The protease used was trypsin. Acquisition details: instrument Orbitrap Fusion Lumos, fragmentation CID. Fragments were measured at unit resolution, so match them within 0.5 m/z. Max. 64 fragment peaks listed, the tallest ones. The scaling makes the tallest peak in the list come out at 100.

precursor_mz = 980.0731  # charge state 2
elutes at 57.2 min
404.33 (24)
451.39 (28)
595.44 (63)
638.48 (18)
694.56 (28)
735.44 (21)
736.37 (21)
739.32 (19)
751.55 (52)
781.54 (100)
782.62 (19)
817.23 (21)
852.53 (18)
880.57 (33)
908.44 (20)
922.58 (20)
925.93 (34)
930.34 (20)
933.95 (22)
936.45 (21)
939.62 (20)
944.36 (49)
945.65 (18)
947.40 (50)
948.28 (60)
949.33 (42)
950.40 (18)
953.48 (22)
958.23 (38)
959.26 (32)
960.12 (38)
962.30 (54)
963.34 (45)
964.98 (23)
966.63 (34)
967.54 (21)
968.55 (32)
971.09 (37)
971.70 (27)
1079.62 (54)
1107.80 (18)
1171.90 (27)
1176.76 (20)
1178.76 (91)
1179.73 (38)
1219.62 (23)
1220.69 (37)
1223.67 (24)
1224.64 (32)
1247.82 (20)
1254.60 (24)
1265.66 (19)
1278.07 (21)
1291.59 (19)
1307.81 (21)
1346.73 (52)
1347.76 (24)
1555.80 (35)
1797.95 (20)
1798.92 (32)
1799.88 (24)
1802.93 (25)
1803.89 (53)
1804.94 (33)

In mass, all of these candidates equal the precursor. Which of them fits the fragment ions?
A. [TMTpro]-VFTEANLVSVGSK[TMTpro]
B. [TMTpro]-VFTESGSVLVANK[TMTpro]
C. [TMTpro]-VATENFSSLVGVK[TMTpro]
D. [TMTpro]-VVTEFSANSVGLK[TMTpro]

Candidate A, [TMTpro]-VFTEANLVSVGSK[TMTpro].

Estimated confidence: high
Assigned peaks:
m/z 451.39: y1
m/z 595.44: y3
m/z 694.56: y4
m/z 880.57: y6
m/z 1107.80: y8
m/z 1178.76: y9
m/z 1307.81: y10
m/z 1555.80: y12
m/z 404.33: b1
m/z 852.53: b5
m/z 966.63: b6
m/z 1079.62: b7
m/z 1265.66: b9
m/z 1247.82: b9-H2O
m/z 781.54: y5 or b4
m/z 971.09: precursor-H2O++
m/z 967.54: b6 iso1
m/z 1179.73: y9 iso1